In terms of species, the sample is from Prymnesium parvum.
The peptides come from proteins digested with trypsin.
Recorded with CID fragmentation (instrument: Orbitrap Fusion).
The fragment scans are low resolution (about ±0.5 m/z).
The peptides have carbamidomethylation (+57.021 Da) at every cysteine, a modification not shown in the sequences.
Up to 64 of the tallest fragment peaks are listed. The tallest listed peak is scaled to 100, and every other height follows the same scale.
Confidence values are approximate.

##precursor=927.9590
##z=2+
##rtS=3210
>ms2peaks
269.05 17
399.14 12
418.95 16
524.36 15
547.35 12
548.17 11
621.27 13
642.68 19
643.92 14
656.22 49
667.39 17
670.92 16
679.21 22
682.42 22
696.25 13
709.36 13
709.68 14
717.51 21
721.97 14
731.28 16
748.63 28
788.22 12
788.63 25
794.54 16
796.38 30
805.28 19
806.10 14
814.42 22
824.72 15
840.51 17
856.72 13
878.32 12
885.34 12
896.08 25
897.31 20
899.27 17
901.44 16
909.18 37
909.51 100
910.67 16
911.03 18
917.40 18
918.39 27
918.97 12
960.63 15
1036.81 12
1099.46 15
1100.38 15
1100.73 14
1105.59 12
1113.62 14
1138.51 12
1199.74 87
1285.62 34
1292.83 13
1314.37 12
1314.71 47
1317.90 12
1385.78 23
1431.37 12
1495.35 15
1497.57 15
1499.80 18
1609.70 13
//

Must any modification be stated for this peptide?
No, nothing to report.

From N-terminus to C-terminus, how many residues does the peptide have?
Its length is 18 residues.

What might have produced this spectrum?
VQQNADGPQEAGTLEAVK (secure)

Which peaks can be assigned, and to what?
y7	717.51
y8	788.63
y12	1199.74
y13	1314.71
y14	1385.78
y15	1499.80
y16²⁺	814.42
b6	656.22
b11	1138.51
b5-NH3	524.36
precursor-H2O²⁺	918.97

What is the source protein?
Spindle assembly abnormal protein 6 N-terminal domain-containing protein (AB1Y20_011110, A0AB34INM8), residues 39 to 56.

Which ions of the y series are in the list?
y7, y8, y12, y13, y14, y15 and y16.

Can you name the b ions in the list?
b6 and b11.